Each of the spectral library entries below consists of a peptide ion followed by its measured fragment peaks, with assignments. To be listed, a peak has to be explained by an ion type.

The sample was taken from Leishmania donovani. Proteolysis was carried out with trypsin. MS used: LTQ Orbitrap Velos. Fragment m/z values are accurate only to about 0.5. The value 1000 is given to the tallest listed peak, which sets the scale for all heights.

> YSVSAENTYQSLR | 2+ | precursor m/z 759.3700
1) Mz 223.08; y 455; ion a2
2) Mz 375.43; y 338; ion y3 or y6-H2O 2+
3) Mz 508.25; y 176; ion b5
4) Mz 666.30; y 390; ion y5
5) Mz 881.48; y 754; ion y7
6) Mz 1010.36; y 949; ion y8
7) Mz 1081.54; y 318; ion y9
8) Mz 1168.46; y 1000; ion y10
Confidence: 0.99

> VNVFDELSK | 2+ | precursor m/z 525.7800
1) Mz 196.08; y 21; ion b2-H2O
2) Mz 197.09; y 105; ion b2-NH3
3) Mz 213.99; y 470; ion b2
4) Mz 234.05; y 51; ion y2
5) Mz 285.21; y 27; ion a3
6) Mz 295.14; y 20; ion b3-H2O
7) Mz 313.19; y 210; ion b3
8) Mz 347.26; y 27; ion y3
9) Mz 432.30; y 39; ion a4
10) Mz 443.26; y 77; ion b4-NH3
11) Mz 460.28; y 67; ion b4
12) Mz 476.28; y 129; ion y4
13) Mz 558.26; y 44; ion b5-NH3
14) Mz 575.33; y 91; ion b5
15) Mz 591.33; y 526; ion y5
16) Mz 686.39; y 21; ion b6-H2O
17) Mz 704.39; y 59; ion b6
18) Mz 738.32; y 1000; ion y6
19) Mz 817.46; y 43; ion b7
20) Mz 837.36; y 797; ion y7
21) Mz 887.46; y 21; ion b8-NH3
22) Mz 951.43; y 85; ion y8
Confidence: 0.99

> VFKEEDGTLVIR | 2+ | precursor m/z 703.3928
1) Mz 219.06; y 443; ion a2
2) Mz 288.20; y 445; ion y2
3) Mz 375.20; y 201; ion b3
4) Mz 387.37; y 324; ion y3
5) Mz 487.32; y 268; ion b4-NH3
6) Mz 500.51; y 216; ion y4
7) Mz 504.46; y 411; ion b4
8) Mz 615.27; y 219; ion b5-H2O
9) Mz 658.60; y 1000; ion y6
10) Mz 748.52; y 341; ion b6
11) Mz 773.46; y 301; ion y7
12) Mz 805.45; y 231; ion b7
13) Mz 888.46; y 192; ion b8-H2O
14) Mz 902.55; y 826; ion y8
15) Mz 1001.53; y 357; ion b9-H2O
16) Mz 1031.64; y 884; ion y9
17) Mz 1118.58; y 270; ion b10
18) Mz 1159.63; y 190; ion y10
Confidence: 0.99

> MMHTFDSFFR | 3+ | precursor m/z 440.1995
1) Mz 175.06; y 96; ion y1
2) Mz 235.10; y 112; ion a2 or y3 2+
3) Mz 304.16; y 40; ion y2-H2O
4) Mz 322.14; y 1000; ion y2
5) Mz 382.24; y 144; ion b6 2+
6) Mz 469.20; y 612; ion y3
7) Mz 501.20; y 85; ion b4
8) Mz 538.32; y 93; ion y4-H2O
9) Mz 556.27; y 671; ion y4
10) Mz 585.47; y 100; ion y9-H2O 2+
11) Mz 594.53; y 83; ion y9 2+
12) Mz 648.18; y 39; ion b5
13) Mz 671.29; y 392; ion y5
14) Mz 763.28; y 167; ion b6
15) Mz 800.33; y 45; ion y6-H2O
16) Mz 850.28; y 72; ion b7
Confidence: 0.99